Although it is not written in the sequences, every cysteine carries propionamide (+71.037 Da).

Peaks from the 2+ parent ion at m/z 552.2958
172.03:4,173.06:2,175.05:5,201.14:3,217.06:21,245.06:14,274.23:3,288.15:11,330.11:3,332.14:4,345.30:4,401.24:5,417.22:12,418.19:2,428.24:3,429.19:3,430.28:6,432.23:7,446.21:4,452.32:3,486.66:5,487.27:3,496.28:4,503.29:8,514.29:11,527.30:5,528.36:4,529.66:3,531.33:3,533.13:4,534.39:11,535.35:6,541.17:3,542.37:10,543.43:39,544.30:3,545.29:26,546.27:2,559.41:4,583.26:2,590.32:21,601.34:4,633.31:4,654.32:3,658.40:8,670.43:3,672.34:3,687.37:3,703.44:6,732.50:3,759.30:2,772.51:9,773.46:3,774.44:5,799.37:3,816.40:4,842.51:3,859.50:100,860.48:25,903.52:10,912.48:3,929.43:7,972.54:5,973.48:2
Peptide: MISNIQEIR 99%
Mods: none; Bond coverage: 8 of 8
Annotated peaks:
172.03:4 [unknown],173.06:2 [unknown],175.05:5 [y1],201.14:3 [unknown],217.06:21 [a2],245.06:14 [b2],274.23:3 [unknown],288.15:11 [y2],330.11:3 [unknown],332.14:4 [b3],345.30:4 [unknown],401.24:5 [unknown],417.22:12 [y3],418.19:2 [unknown],428.24:3 [b4-H2O],429.19:3 [unknown],430.28:6 [unknown],432.23:7 [unknown],446.21:4 [b4],452.32:3 [unknown],486.66:5 [unknown],487.27:3 [unknown],496.28:4 [unknown],503.29:8 [unknown],514.29:11 [unknown],527.30:5 [y4-H2O],528.36:4 [unknown],529.66:3 [unknown],531.33:3 [a5],533.13:4 [unknown],534.39:11 [unknown],535.35:6 [unknown],541.17:3 [b5-H2O],542.37:10 [b5-NH3],543.43:39 [parent-H2O²⁺],544.30:3 [unknown],545.29:26 [y4],546.27:2 [y4 isotope],559.41:4 [b5],583.26:2 [unknown],590.32:21 [unknown],601.34:4 [unknown],633.31:4 [unknown],654.32:3 [unknown],658.40:8 [y5],670.43:3 [unknown],672.34:3 [unknown],687.37:3 [b6],703.44:6 [unknown],732.50:3 [unknown],759.30:2 [unknown],772.51:9 [y6],773.46:3 [y6 isotope],774.44:5 [unknown],799.37:3 [b7-NH3],816.40:4 [b7],842.51:3 [y7-NH3],859.50:100 [y7],860.48:25 [y7 isotope],903.52:10 [unknown],912.48:3 [b8-NH3],929.43:7 [b8],972.54:5 [y8],973.48:2 [y8 isotope]

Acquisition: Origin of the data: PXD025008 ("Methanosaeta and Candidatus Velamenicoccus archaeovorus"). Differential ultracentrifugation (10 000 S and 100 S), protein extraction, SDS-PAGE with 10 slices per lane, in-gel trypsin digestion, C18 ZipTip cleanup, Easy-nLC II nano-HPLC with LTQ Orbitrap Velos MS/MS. Recorded for this sample: run type: fraction series; organism: Methanosaeta and Candidatus Velamenicoccus archaeovorus (enrichment culture); material: cells; medium: methanogenic medium with limonene as carbon source; extract: 10 000 S pellet (10kS cells); fraction: gel slice 02. The protease here was trypsin. Spectra were recorded on LTQ Orbitrap Velos using CID fragmentation. MS2 resolution: low (0.5 m/z tolerance).